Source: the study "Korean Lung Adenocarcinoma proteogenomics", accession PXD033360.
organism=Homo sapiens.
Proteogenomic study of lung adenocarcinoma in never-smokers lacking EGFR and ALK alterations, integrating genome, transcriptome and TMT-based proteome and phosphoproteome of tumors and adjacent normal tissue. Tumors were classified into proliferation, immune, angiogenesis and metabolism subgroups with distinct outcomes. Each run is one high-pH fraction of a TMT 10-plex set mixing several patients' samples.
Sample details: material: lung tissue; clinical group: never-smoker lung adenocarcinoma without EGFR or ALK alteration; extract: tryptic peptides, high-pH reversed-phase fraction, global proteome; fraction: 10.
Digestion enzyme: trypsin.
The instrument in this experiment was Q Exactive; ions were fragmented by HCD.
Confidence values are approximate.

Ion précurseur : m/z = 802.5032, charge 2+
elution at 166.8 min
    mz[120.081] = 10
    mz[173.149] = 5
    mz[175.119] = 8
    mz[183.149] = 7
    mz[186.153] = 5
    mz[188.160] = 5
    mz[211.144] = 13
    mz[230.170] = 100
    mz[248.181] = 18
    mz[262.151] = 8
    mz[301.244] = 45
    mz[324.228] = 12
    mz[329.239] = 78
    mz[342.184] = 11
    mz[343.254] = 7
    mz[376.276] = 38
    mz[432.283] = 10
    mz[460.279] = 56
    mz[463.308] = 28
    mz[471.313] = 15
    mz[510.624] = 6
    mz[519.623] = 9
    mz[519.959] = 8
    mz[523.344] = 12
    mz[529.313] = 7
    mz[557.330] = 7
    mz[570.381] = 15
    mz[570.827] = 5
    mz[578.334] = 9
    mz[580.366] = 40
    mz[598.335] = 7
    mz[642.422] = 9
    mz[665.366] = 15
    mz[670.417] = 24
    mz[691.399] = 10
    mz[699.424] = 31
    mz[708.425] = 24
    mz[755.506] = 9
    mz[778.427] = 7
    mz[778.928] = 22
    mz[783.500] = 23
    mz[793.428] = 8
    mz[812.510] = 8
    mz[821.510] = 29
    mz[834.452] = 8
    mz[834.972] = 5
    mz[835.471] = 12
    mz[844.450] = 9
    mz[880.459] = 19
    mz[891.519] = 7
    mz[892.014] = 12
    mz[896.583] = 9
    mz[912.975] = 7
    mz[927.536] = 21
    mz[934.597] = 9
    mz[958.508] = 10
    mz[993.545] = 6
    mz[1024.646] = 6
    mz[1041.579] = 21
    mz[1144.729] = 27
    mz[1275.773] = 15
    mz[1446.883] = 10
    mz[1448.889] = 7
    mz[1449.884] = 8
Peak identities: 376.276: y1, 523.344: y2, 580.366: y3, 708.425: y4, 821.510: y5, 934.597: y6, 1144.729: y8, 1275.773: y9, 329.239: b1, 460.279: b2, 557.330: b3, 670.417: b4, 783.500: b5, 896.583: b6, 1024.646: b7, 691.399: y4-NH3, 301.244: a1, 432.283: a2, 642.422: a4, 755.506: a5, 183.149: internal PL-CO, 211.144: internal PL, 324.228: internal PLI, 342.184: internal MPL, 120.081: imm F, 230.170: cleaved tag
Top hit: (+229.16)-VMPLIIQGFK(+229.16) (confidence 99%)
Elemental formula: C71[13C]8H132N14[15N]2O16S; Precursor mass error: -1.2 ppm; Intensity explained: 60%; Bond coverage: 9 of 9; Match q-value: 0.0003; From protein: Selenide, water dikinase 1 (SEPHS1, P49903); Position in protein: 140-149; Protein's organism: Homo sapiens; Precursor neutral mass: 1602.992 Da